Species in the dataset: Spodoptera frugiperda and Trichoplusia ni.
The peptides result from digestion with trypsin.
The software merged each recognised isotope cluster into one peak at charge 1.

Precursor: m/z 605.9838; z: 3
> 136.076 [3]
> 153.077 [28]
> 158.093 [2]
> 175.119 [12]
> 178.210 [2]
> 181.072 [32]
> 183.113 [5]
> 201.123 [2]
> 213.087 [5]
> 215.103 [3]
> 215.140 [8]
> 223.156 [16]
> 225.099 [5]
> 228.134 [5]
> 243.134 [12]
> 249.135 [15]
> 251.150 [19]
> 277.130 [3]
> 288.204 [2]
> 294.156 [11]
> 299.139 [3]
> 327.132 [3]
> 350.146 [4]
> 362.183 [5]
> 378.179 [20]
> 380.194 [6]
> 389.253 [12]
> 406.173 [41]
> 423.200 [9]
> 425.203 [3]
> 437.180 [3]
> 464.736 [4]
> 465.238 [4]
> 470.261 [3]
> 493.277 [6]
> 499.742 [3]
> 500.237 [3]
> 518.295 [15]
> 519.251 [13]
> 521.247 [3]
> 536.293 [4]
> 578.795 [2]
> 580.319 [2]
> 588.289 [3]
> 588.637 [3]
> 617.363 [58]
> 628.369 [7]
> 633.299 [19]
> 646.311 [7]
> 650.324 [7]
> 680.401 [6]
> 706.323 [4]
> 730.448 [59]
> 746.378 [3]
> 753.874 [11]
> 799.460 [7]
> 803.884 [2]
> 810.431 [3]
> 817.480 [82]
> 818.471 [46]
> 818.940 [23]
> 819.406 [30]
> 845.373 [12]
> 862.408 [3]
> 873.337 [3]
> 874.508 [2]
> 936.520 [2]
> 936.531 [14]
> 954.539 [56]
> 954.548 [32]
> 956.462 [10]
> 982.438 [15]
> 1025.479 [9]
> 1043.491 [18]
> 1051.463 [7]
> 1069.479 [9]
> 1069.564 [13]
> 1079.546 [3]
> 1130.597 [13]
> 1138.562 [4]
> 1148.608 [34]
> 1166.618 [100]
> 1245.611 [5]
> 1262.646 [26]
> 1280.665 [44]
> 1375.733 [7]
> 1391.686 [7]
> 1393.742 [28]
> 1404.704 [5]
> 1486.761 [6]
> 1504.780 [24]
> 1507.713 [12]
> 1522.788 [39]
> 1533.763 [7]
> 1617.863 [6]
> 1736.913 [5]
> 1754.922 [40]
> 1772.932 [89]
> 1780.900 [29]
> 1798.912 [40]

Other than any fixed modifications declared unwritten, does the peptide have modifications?
Yes, record carbamylation on the N-terminus.

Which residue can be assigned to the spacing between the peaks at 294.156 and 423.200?
Observed difference: 129.044. Matching residue: glutamate (E). Residue mass: 129.043.

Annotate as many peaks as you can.
m/z 175.119: y1+ +R
m/z 288.204: y2+ +L
m/z 389.253: y3+ +T
m/z 518.295: y4+ +E
m/z 617.363: y5+ +V
m/z 730.448: y6+ +I
m/z 817.480: y7+ +S
m/z 954.539: y8+ +H
m/z 1069.564: y9+ +D
m/z 1166.618: y10+ +P
m/z 1280.665: y11+ +N
m/z 1393.742: y12+ +I
m/z 1522.788: y13+ +E
m/z 181.072: b1+ +(carb)-H
m/z 294.156: b2+ +L
m/z 423.200: b3+ +E
m/z 650.324: b5+ +IN
m/z 862.408: b7+ +PD
m/z 500.237: b8++ +H
m/z 158.093: y1-NH3+
m/z 936.531: y8-H2O+
m/z 1148.608: y10-H2O+
m/z 1262.646: y11-H2O+
m/z 1375.733: y12-H2O+
m/z 1504.780: y13-H2O+
m/z 1617.863: y14-H2O+
m/z 633.299: b5-NH3+
m/z 845.373: b7-NH3+
m/z 982.438: b8-NH3+
m/z 1069.479: b9-NH3+
m/z 153.077: a1+
m/z 183.113: internal SI-H2O
m/z 201.123: internal SI
m/z 213.087: internal PD
m/z 215.140: internal TL
m/z 225.099: internal HS
m/z 228.134: internal IN
m/z 243.134: internal LE
m/z 327.132: internal NPD
m/z 350.146: internal PDH
m/z 437.180: internal PDHS
m/z 470.261: internal LEIN

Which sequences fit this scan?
{"(carb)-HLEINPDHSIVETLR": "85%", "something unlisted": "15%"}

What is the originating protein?
Heat shock protein 83 (A0A6M3Z4U2, Spodoptera frugiperda), residues 619 to 633 (not unique: other genes encoding it, 3).

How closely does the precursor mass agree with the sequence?
m/z (calc) = 605.9831; error = +1.1 ppm.

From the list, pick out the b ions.
b1, b2, b3, b5, b7 and b8.

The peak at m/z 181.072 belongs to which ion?
m/z 181.072 is b1+: the first residue (H), charge 1+.